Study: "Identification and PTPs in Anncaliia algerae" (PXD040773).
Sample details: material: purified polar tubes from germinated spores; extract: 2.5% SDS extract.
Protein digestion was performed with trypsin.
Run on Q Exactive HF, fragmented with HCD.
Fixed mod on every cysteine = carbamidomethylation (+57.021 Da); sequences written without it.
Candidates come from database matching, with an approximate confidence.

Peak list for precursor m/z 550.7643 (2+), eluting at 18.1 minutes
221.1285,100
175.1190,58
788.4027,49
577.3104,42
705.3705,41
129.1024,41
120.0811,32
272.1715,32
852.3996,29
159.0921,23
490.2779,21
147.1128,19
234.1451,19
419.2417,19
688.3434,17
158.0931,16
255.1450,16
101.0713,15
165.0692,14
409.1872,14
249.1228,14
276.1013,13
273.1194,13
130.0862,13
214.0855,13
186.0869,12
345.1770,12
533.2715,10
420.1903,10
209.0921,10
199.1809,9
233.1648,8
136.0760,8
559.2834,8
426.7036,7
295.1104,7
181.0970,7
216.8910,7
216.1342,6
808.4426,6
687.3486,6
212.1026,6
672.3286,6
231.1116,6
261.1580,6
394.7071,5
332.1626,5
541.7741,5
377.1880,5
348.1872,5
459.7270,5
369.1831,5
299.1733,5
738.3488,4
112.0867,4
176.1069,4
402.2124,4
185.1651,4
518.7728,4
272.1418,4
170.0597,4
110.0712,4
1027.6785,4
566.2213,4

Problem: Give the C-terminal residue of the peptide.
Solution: R = arginine.

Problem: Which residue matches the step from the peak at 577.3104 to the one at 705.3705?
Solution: The residue matching the gap of 128.0601 is glutamine (Q), residue mass 128.0586.

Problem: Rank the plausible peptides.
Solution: TFM(+15.99)QSAFPR
Match probability: 99%

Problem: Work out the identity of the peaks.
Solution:
101.0713	immonium Q
112.0867	immonium R-NH3
120.0811	immonium F
158.0931	y(1)-NH3
175.1190	y(1)
221.1285	a(2)
231.1116	b(2)-H2O
249.1228	b(2)
255.1450	y(2)-NH3
272.1715	y(2)
276.1013	M(+15.99)Q internal
295.1104	FM(+15.99) internal
332.1626	b(3)-CH4SO
394.7071	y(7)-CH4SO++
402.2124	y(3)-NH3
419.2417	y(3)
426.7036	y(7)++
490.2779	y(4)
577.3104	y(5)
687.3486	y(6)-H2O
688.3434	y(6)-NH3
705.3705	y(6)
788.4027	y(7)-CH4SO
852.3996	y(7)